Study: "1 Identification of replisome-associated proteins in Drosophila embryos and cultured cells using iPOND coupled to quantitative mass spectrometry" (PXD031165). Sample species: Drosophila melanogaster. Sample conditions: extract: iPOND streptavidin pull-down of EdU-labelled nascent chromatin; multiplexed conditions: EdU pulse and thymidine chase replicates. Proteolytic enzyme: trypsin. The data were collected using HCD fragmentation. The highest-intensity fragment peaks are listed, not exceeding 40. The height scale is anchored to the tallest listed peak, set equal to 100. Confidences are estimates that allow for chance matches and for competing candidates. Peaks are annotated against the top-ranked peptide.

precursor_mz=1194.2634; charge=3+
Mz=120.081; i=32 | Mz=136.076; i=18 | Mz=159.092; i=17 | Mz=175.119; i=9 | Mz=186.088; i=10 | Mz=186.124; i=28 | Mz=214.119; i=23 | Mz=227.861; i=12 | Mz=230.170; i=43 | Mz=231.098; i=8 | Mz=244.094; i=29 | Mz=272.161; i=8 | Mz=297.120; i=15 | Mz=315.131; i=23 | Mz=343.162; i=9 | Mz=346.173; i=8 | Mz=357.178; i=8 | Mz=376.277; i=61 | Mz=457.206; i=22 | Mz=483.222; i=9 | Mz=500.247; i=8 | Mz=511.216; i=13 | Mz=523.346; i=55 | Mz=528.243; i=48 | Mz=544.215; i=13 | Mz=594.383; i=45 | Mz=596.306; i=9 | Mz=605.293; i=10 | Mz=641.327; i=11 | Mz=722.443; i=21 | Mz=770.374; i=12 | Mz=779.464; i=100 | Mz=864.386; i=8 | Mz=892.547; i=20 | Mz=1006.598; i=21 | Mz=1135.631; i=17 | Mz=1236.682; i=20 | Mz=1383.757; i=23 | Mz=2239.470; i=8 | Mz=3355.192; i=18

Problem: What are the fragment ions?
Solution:
* 120.081 = imm F
* 159.092 = imm W
* 186.088 = int(QG)
* 186.124 = a2
* 214.119 = b2
* 230.170 = cleaved tag
* 231.098 = int(TE)
* 244.094 = int(DQ)
* 272.161 = int(SAI)
* 315.131 = int(DQA)
* 343.162 = int(VDQ)
* 357.178 = int(VEQ)
* 376.277 = y1
* 457.206 = b4
* 500.247 = a5
* 511.216 = b5-NH3
* 523.346 = y2
* 528.243 = b5
* 544.215 = int(EWNN)
* 594.383 = y3
* 641.327 = b6
* 722.443 = y4
* 770.374 = b7
* 779.464 = y5
* 892.547 = y6
* 1006.598 = y7
* 1135.631 = y8
* 1236.682 = y9
* 1383.757 = y10

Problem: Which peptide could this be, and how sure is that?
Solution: NVDQAIEWNNEVEQGLSSAIFTENIGQAFK(tmt)
Estimated confidence: 0.99

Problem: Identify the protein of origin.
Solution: aldehyde dehydrogenase (NAD(+)) (Aldh7A1, Q8SXQ1), residues 439 to 468.

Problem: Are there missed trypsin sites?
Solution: No missed cleavages.

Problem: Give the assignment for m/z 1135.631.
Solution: For m/z 1135.631, the assignment is y8: the last 8 residues (ENIGQAFK), charge 1+.

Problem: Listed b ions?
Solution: b2, b4, b5, b6 and b7.